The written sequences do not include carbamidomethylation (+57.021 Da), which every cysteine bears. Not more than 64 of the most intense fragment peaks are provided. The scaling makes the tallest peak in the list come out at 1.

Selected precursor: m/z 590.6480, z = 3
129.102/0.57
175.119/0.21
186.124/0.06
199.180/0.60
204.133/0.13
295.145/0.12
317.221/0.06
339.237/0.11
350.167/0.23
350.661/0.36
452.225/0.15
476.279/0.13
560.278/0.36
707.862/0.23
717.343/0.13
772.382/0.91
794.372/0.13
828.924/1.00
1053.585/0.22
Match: ILELRAELDQHNYR
ID confidence: 0.99
Lower-ranked matches: none
Modifications: none; Mass error: +0.1 ppm; Matched intensity: 69%; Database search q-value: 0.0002; Taxon: Pseudomonas putida; Neutral mass: 1768.922 Da
Fragment ions: 175.119 y1; 199.180 a2; 295.145 y4^2; 350.661 y5-17^2; 452.225 y3; 707.862 y11^2; 717.343 y5; 772.382 y12^2; 828.924 y13^2; 1053.585 b9

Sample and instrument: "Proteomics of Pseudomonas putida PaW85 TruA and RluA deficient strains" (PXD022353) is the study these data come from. Sample origin: Pseudomonas putida KT2440. Sample conditions: strain: PaW85 (KT2440 isogenic); material: whole cells; genotype: truA deletion; medium: M9 glucose + casamino acids; time: mid-log phase. Digestion of the proteins employed trypsin. Acquisition instrument: LTQ Orbitrap XL.